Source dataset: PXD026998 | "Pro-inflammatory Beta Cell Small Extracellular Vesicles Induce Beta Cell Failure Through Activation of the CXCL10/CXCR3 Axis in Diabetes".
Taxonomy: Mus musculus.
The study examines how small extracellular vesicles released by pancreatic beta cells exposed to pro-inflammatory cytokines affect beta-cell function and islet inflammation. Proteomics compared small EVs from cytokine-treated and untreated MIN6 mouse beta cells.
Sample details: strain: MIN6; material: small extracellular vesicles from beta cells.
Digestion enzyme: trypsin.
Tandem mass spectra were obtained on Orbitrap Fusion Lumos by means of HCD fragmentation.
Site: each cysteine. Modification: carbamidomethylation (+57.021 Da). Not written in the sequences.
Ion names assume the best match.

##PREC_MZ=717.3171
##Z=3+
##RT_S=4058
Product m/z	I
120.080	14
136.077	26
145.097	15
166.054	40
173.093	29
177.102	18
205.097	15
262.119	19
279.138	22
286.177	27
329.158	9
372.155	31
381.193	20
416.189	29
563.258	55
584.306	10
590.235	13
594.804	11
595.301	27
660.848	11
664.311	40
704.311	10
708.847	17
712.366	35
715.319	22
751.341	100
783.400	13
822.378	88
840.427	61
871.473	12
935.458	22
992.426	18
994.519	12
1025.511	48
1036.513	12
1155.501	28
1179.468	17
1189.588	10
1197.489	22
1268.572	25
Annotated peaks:
y7	751.341
y8	822.378
y5	563.258
y6	664.311
b2	173.093
y4	416.189
b3	286.177
Imm-Y	136.077
y9	935.458
b11-H2O	1197.489
a2	145.097
Imm-F	120.080
y10	1036.513
y3	329.158
Leading candidate: TALYDESCSSTLASTFSN[Ammonia-loss]GR
ID confidence: 0.70